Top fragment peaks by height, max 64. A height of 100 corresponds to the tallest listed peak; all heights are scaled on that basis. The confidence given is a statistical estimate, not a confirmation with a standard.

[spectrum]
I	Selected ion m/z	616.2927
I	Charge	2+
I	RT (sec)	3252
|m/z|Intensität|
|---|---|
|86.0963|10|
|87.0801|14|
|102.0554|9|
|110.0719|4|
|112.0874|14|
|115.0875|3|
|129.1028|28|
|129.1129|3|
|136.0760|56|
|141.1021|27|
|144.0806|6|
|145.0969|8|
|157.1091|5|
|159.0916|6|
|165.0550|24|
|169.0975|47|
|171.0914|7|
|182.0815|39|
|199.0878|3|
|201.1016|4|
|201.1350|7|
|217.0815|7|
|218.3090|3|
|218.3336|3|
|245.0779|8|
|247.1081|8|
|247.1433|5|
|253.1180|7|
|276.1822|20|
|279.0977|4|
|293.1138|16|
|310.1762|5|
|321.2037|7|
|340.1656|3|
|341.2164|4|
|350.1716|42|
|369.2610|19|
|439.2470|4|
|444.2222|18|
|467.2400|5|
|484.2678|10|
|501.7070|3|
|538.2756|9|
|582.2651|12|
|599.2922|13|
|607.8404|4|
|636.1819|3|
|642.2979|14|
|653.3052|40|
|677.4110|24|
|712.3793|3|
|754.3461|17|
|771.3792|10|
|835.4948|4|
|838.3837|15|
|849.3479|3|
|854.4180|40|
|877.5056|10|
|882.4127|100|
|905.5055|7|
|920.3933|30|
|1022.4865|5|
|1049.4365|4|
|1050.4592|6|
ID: RYFADTQPAY
How sure: secure, 99%
Not ruled out: none
Calculated mass: 1230.5669 Da
Precursor mass error: +3.2 ppm
Share of listed intensity explained: 42%
Bonds covered: 7 of 9
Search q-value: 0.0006
Protein's organism: Homo sapiens
Matched peaks:
| m/z | ion |
|---|---|
| 112.0874 | immonium R-NH3 |
| 129.1129 | a1 |
| 136.0760 | immonium Y |
| 182.0815 | y1 |
| 253.1180 | y2 |
| 350.1716 | y3 |
| 439.2470 | a3 |
| 467.2400 | b3 |
| 538.2756 | b4 |
| 653.3052 | b5 |
| 754.3461 | b6 |
| 854.4180 | a7 |
| 882.4127 | b7 |

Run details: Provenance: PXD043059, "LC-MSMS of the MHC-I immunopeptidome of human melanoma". Sample source (organism): Homo sapiens. The sample: extract: MHC class I immunoprecipitated peptides. Enzyme field: none; sample not digested. The spectra were recorded on orbitrap.